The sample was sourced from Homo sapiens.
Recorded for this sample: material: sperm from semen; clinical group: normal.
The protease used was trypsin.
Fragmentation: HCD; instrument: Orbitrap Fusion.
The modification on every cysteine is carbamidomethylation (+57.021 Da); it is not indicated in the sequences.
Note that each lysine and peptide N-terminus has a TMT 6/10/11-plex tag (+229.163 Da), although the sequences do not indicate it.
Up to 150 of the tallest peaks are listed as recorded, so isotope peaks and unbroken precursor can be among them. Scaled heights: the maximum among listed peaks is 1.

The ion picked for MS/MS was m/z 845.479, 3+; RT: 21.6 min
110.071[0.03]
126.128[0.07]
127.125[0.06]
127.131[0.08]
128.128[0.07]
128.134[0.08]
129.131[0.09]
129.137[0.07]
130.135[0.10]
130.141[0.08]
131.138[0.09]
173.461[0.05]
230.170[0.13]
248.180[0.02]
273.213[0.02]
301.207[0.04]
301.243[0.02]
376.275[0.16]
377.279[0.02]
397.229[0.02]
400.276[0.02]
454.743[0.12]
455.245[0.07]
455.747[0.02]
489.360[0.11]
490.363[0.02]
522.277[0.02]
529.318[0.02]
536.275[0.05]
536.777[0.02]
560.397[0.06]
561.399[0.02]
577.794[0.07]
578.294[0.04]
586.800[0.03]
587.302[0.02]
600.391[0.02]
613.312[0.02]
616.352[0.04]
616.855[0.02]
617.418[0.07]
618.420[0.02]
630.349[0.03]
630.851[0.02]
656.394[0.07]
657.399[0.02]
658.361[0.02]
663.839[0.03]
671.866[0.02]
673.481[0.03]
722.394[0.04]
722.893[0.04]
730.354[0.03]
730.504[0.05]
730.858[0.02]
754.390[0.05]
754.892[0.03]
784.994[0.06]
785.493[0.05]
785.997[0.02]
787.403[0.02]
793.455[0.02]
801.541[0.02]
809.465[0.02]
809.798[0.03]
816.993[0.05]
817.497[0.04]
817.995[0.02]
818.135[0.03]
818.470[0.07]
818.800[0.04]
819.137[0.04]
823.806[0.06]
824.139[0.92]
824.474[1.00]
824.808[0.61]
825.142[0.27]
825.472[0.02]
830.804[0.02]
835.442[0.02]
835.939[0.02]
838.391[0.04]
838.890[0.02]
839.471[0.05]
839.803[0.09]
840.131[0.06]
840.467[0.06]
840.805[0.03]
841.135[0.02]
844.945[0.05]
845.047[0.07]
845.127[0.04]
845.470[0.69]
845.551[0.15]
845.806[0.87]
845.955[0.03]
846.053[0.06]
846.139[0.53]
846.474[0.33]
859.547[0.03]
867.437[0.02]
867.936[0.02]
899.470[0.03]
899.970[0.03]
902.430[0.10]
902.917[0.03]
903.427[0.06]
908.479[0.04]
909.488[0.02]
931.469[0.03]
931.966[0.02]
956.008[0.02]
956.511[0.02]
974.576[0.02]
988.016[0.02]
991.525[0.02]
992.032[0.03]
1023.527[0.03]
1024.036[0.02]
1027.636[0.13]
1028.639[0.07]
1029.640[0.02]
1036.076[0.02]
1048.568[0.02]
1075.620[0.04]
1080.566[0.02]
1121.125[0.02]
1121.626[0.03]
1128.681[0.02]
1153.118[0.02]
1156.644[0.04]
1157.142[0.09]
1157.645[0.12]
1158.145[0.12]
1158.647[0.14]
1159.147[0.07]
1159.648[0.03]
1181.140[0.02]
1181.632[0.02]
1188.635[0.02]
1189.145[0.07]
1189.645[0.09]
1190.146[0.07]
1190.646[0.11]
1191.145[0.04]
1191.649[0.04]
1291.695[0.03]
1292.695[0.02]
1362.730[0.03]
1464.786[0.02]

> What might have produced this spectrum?
AVEEEDKM[+15.9949]TPEQLAIK
Chance of being right: 90%

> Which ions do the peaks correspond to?
tag reporter 126.13, tag reporter 127.13, tag reporter 127.13, tag reporter 128.13, tag reporter 128.13, tag reporter 129.13, tag reporter 129.14, tag reporter 130.14, tag reporter 130.14, tag reporter 131.14, whole tag 230.17, a1 273.21, b1 301.21, y1 376.28, y1 M+1 377.28, b2 400.28, y2 489.36, y2 M+1 490.36, b3 529.32, y3 560.40, y3 M+1 561.40, b7^2 630.35, b7^2 M+1 630.85, b4 658.36, y4 673.48, b9^2 754.39, b9^2 M+1 754.89, y10-64^2 784.99, y10-64^2 M+1 785.49, y10-64^2 M+2 786.00, b5 787.40, y5 801.54, y10^2 816.99, y10^2 M+1 817.50, y10^2 M+2 818.00, prec-64^3 824.14, prec-64^3 M+1 824.47, prec-64^3 M+2 824.81, prec-64^3 M+3 825.14, prec-18^3 839.47, prec-17^3 839.80, prec-17^3 M+1 840.13, prec-17^3 M+2 840.47, prec-17^3 M+3 840.81, prec^3 845.47, prec^3 M+1 845.81, prec^3 M+2 846.14, prec^3 M+3 846.47, b11^2 867.44, b11^2 M+1 867.94, b6 902.43, b6 M+1 903.43, b12^2 931.47, b12^2 M+1 931.97, b13^2 988.02, b14^2 1023.53, b14^2 M+1 1024.04, y7 1027.64, y7 M+1 1028.64, y7 M+2 1029.64, y8 1128.68
Looks chimeric with: VQAQHDYTATDTDELQLK [z=3] - y3 617.42, b4 656.39, y4 730.50, b5 793.46, y5 859.55, b6 908.48, y6 974.58, y7 1075.62, y8 1190.65, y9 1291.70, y10 1362.73